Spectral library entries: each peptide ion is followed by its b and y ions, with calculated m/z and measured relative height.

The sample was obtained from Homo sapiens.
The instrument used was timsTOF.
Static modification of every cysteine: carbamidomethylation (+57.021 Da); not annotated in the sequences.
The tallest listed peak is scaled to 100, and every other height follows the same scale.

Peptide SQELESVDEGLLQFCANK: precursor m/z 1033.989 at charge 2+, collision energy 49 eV
- 261.156	50 y(2)+
- 332.193	28 y(3)+
- 345.140	91 b(3)+
- 458.225	80 b(4)+
- 492.223	26 y(4)+
- 587.267	100 b(5)+
- 639.292	31 y(5)+
- 674.299	66 b(6)+
- 767.350	70 y(6)+
- 773.368	54 b(7)+
- 880.435	50 y(7)+
- 888.395	38 b(8)+
- 1017.437	10 b(9)+
- 1050.540	38 y(9)+
- 1074.459	97 b(10)+
- 1179.583	45 y(10)+
- 1294.610	41 y(11)+
- 1480.710	29 y(13)+

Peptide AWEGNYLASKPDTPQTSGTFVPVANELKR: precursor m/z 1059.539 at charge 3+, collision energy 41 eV
- 637.367	64 y(11)++
- 721.294	72 b(6)+
- 834.378	58 b(7)+
- 872.473	100 y(16)++
- 922.997	62 y(17)++
- 926.542	77 y(8)+
- 1002.969	73 b(19)++
- 1025.610	52 y(9)+
- 1076.503	52 b(20)++
- 1120.542	39 b(10)+
- 1460.246	83 y(27)++

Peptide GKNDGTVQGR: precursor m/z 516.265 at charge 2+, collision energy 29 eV
- 300.167	85 b(3)+
- 415.194	81 b(4)+
- 459.267	43 y(4)+
- 617.337	100 y(6)+
- 732.363	88 y(7)+
- 846.406	36 y(8)+

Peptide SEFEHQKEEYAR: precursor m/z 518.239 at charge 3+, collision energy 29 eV
- 409.219	44 y(3)+
- 530.762	89 y(8)++
- 538.262	71 y(4)+
- 667.305	51 y(5)+
- 668.818	72 y(10)++
- 758.310	46 b(6)+
- 923.458	100 y(7)+

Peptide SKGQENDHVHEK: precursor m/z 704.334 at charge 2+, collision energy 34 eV
- 273.156	42 b(3)+
- 401.214	27 b(4)+
- 413.214	57 y(3)+
- 512.283	73 y(4)+
- 649.342	86 y(5)+
- 759.327	100 b(7)+
- 896.386	73 b(8)+
- 995.454	11 b(9)+
- 1007.454	47 y(8)+
- 1132.513	44 b(10)+
- 1192.534	34 y(10)+

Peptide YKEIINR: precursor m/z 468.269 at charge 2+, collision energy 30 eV
- 289.162	6 y(2)+
- 292.166	6 b(2)+
- 402.246	29 y(3)+
- 421.208	12 b(3)+
- 644.373	100 y(5)+
- 647.376	12 b(5)+
- 772.468	19 y(6)+

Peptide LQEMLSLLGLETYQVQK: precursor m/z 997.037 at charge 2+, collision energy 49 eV
- 371.193	38 b(3)+
- 502.233	79 b(4)+
- 615.317	97 b(5)+
- 702.349	43 b(6)+
- 766.409	62 y(6)+
- 895.452	74 y(7)+
- 1008.536	9 y(8)+
- 1065.557	39 y(9)+
- 1178.642	100 y(10)+
- 1227.665	46 b(11)+

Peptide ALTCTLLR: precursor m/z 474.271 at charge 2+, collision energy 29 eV
- 185.128	100 b(2)+
- 286.176	33 b(3)+
- 502.335	37 y(4)+
- 660.339	45 b(6)+
- 662.365	43 y(5)+
- 763.413	30 y(6)+

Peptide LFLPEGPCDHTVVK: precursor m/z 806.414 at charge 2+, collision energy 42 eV
- 261.160	77 b(2)+
- 374.244	63 b(3)+
- 583.356	89 y(5)+
- 600.339	100 b(5)+
- 657.361	92 b(6)+
- 914.444	70 b(8)+
- 955.467	36 y(8)+
- 1012.488	72 y(9)+
- 1141.531	12 y(10)+
- 1238.583	27 y(11)+
- 1351.667	41 y(12)+

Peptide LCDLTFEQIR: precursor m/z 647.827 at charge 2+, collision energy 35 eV
- 389.149	57 b(3)+
- 416.262	37 y(3)+
- 545.304	24 y(4)+
- 603.281	14 b(5)+
- 692.373	36 y(5)+
- 793.420	100 y(6)+
- 879.392	26 b(7)+
- 906.504	27 y(7)+
- 1021.531	74 y(8)+
- 1181.562	12 y(9)+

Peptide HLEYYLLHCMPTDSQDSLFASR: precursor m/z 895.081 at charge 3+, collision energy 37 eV
- 251.150	64 b(2)+
- 480.257	37 y(4)+
- 535.277	70 b(8)++
- 615.292	60 b(9)++
- 662.312	34 y(12)++
- 680.373	26 y(6)+
- 680.812	70 b(10)++
- 706.320	19 b(5)+
- 729.339	100 b(11)++
- 779.863	50 b(12)++
- 795.400	52 y(7)+
- 819.404	40 b(6)+
- 837.376	49 b(13)++
- 876.377	52 y(15)++
- 923.458	37 y(8)+
- 932.488	36 b(7)+
- 944.921	49 b(15)++
- 1002.435	26 b(16)++
- 1010.490	54 y(9)+
- 1069.547	13 b(8)+
- 1102.493	34 b(18)++
- 1125.517	32 y(10)+
- 1211.546	43 b(20)++
- 1217.046	44 y(20)++
- 1323.618	37 y(12)+
- 1454.658	19 y(13)+

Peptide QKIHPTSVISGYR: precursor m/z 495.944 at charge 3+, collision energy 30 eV
- 353.206	25 b(6)++
- 395.204	36 y(3)+
- 482.236	34 y(4)+
- 490.264	34 y(9)++
- 507.304	13 b(4)+
- 595.320	100 y(5)+
- 615.336	25 y(11)++
- 694.388	21 y(6)+
- 781.420	26 y(7)+
- 882.468	17 y(8)+
- 979.521	27 y(9)+

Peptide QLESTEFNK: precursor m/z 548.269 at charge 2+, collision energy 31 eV
- 242.150	21 b(2)+
- 408.224	27 y(3)+
- 458.225	27 b(4)+
- 537.267	14 y(4)+
- 638.314	100 y(5)+
- 725.346	28 y(6)+
- 854.389	63 y(7)+